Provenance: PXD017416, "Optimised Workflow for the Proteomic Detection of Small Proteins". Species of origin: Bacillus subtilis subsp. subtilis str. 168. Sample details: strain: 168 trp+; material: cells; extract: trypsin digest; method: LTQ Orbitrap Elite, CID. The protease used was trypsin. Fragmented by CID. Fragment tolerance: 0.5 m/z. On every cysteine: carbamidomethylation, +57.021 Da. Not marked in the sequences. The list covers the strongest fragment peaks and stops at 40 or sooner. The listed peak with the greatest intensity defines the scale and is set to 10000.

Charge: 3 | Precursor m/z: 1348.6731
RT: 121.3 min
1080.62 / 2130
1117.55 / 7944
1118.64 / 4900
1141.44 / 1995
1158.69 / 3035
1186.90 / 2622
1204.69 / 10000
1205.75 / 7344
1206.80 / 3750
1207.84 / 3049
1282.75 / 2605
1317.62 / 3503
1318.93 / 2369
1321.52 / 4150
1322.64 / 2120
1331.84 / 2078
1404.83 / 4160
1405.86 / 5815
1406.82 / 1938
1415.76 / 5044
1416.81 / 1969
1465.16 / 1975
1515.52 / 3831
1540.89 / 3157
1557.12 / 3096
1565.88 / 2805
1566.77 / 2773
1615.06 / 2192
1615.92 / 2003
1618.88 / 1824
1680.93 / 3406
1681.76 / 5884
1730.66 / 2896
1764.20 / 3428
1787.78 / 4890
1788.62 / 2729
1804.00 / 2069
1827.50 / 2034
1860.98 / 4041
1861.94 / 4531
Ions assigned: 1204.69 = y11+ | 1317.62 = y12+ +I | 1404.83 = y13+ +S | 1615.06 = y29++ | 1117.55 = y10+ or b10+ | 1205.75 = y11+ iso1
Shortlist:
* NPLFNVMVTTENPDKEQLTLQNLSISPYEAHQGTSK (toss-up, 60%)